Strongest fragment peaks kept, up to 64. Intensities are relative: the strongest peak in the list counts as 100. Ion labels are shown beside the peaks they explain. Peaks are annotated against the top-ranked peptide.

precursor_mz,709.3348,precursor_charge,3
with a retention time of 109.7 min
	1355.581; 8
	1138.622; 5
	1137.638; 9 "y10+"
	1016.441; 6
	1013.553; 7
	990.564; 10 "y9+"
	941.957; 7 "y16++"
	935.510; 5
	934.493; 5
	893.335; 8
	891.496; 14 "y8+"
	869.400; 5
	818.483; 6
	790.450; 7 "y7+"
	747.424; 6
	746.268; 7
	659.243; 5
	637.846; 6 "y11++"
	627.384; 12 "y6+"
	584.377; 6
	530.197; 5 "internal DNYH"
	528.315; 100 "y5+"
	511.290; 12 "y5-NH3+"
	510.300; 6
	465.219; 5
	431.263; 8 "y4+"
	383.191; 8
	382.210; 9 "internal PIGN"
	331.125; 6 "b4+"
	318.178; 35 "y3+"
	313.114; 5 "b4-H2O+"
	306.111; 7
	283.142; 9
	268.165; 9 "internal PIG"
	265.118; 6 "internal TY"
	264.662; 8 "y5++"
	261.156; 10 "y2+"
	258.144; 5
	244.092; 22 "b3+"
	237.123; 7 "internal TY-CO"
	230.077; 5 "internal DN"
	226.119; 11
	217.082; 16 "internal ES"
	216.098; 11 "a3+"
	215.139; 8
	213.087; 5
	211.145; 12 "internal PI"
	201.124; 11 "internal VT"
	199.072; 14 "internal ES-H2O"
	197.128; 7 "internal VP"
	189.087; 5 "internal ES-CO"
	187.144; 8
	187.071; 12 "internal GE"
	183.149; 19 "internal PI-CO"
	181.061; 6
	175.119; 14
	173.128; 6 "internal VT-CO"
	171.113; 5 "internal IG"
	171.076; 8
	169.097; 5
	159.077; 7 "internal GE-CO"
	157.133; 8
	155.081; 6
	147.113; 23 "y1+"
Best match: GGESEDNYHFVTYVPIGNK
Match confidence: very high
Mods: none; Formula: C95H136N24O32; Error: +3.4 ppm; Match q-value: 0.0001; Protein: Ubiquitin carboxyl-terminal hydrolase ubh-4 (ubh-4, Q09444); Residues: 150-168; Measured neutral mass: 2124.983 Da; Residues whose order the peaks leave open: G1-E3, E5-Y8

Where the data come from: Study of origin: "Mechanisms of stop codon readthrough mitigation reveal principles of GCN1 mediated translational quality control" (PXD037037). Organisms in this study: Caenorhabditis elegans and Homo sapiens. The peptides come from proteins digested with trypsin. How were the spectra acquired? On Q Exactive HF, using HCD.